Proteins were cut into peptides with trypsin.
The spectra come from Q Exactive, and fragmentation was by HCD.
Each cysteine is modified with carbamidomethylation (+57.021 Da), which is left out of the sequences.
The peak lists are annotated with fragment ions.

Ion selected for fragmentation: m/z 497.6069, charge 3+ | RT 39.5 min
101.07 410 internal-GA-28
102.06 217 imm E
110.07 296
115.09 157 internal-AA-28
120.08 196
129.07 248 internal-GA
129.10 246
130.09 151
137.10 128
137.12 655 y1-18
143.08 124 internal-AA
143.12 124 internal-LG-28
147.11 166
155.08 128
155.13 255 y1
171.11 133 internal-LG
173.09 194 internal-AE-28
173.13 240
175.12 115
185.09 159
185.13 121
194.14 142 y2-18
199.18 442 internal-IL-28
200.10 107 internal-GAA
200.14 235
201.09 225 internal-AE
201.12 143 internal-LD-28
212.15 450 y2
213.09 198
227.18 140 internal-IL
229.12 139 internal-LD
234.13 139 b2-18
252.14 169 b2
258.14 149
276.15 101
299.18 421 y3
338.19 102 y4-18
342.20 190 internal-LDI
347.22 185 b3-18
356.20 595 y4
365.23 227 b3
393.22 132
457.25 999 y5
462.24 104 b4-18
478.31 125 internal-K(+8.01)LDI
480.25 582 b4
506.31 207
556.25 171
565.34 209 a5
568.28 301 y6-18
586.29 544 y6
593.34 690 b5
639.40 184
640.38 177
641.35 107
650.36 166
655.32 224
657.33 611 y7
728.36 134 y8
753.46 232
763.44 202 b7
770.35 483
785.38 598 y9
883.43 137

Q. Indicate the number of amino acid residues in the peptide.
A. Residue count: 15.

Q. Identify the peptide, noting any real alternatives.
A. DK(+8.01)LDILGAAETGSGK(+8.01) (99%)

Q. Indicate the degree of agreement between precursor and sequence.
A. The calculated value is m/z 497.6059, and the resulting error is +2.0 ppm.

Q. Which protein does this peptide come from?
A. ATP-dependent RNA helicase DDX24 (DDX24, Q9GZR7), residues 229 to 243.

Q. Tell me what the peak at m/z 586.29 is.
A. Peak at m/z 586.29, assigned y6: the last 6 residues (ETGSGK), charge 1+.

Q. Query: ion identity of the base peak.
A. At m/z 457.25: y5, corresponding to the last 5 residues (TGSGK), charge 1+.